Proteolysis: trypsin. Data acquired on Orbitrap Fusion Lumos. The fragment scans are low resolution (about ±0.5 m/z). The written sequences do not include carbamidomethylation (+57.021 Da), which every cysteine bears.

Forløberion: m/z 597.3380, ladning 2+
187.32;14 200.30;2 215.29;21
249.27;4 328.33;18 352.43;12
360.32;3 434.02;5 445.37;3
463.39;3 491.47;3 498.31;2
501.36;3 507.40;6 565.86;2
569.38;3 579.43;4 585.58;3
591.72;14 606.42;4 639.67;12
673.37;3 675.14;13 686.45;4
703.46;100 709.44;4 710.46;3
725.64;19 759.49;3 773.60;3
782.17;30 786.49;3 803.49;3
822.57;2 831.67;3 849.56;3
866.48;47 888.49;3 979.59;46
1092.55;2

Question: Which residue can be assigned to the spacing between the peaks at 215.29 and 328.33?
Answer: The spacing comes out at 113.04. That corresponds to leucine or isoleucine (L/I), residue mass 113.08.

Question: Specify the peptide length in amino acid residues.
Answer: Residue count: 10.

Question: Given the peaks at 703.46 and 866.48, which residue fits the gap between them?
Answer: Gap of 163.02 observed, consistent with residue mass 163.06 for tyrosine (Y).

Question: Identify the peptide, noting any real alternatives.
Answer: {"TLLYPVFGQR": "very strong"}

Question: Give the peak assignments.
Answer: {"y6": 703.46, "y7": 866.48, "y8": 979.59, "b2": 215.29, "b3": 328.33, "a2": 187.32, "y6^2": 352.43, "y4": 507.40, "y7^2": 434.02, "y6-NH3": 686.45, "y5": 606.42, "y3": 360.32, "a4": 463.39, "y7-NH3": 849.56, "b4": 491.47}

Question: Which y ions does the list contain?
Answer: y3, y4, y5, y6, y7 and y8.

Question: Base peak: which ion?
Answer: Ion: y6. m/z: 703.46. Corresponds to the last 6 residues (PVFGQR), charge 1+.